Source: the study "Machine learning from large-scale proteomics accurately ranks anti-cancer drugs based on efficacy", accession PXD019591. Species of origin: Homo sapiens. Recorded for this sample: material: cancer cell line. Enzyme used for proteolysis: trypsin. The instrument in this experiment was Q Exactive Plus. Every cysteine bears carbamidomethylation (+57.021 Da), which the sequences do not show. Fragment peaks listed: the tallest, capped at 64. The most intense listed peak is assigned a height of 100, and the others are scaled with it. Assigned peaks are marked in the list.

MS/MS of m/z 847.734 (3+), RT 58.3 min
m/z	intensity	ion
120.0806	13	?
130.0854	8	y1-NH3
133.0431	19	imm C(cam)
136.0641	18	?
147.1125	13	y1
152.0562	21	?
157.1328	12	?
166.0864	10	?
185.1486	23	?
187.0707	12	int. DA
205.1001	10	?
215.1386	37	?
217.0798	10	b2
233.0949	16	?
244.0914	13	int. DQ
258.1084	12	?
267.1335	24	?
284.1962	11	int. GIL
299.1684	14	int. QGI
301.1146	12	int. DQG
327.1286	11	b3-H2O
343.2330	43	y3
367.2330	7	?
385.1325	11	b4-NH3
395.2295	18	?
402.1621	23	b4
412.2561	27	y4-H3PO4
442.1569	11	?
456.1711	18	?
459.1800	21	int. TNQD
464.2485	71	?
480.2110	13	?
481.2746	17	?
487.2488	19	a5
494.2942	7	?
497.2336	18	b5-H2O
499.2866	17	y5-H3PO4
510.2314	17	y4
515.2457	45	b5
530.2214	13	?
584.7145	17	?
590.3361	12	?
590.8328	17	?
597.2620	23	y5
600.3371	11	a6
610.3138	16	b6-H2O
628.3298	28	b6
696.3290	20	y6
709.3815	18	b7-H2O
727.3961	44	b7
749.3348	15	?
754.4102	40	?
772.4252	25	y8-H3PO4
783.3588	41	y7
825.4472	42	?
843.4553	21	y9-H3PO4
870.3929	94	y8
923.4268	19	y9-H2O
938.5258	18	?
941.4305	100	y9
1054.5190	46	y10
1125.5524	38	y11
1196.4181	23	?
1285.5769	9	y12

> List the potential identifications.
TDQGILVTNQDACALASSVSS(ph)PVK
P(correct): 99%
Other candidates: none

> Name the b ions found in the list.
b2, b4, b5, b6 and b7.

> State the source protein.
MAX gene-associated protein (MGA, Q8IWI9), residues 36 to 59.